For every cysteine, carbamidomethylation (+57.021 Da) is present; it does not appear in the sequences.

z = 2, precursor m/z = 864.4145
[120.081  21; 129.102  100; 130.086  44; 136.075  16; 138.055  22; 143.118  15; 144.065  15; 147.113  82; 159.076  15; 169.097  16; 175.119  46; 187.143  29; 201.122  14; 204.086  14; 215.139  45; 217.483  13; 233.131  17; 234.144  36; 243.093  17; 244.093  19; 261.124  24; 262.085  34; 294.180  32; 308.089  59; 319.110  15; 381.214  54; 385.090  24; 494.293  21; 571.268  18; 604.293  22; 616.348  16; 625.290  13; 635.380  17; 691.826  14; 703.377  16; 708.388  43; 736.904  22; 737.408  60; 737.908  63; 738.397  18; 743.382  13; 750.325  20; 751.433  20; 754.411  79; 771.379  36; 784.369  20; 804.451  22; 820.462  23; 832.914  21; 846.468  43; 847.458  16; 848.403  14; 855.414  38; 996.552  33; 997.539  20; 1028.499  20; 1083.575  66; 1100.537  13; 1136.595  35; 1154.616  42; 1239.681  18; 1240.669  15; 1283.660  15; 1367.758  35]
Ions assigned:
- y1-18, 129.102
- y1, 147.113
- y6, 754.411
- y10, 1083.575
- y3, 381.214
- y1-17, 130.086
- y11, 1154.616
- precursor-18^2, 855.414
- y16^2, 771.379
- y11-18, 1136.595
- y9, 996.552
- y2, 294.180
- imm F, 120.081
- y4, 494.293
- b3, 244.093
- imm Y, 136.075
- y12, 1283.660
- a2, 159.076
Matches:
  ADGGGSEASGGKPYISFK	confident, 99%
Modifications: none
Formula: C75H114N20O27
Theoretical neutral mass: 1726.8162 Da
Precursor mass error: -1.0 ppm
Bond coverage: 11 of 17
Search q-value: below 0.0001
From protein: Uncharacterized protein isoform X1 (g3bp2b, A0AC58IJB4)
Protein's organism: Danio rerio
Neutral mass: 1726.814 Da

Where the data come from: Species: Danio rerio. Proteomics of whole brain homogenates from zebrafish larvae carrying the gabra1 sa43718 nonsense allele compared with wildtype siblings. Pools of nine brains per genotype with two biological replicates were analysed to find proteins with abnormal expression after loss of gabra1 function. The proteins had been digested by trypsin. Acquired on Q Exactive.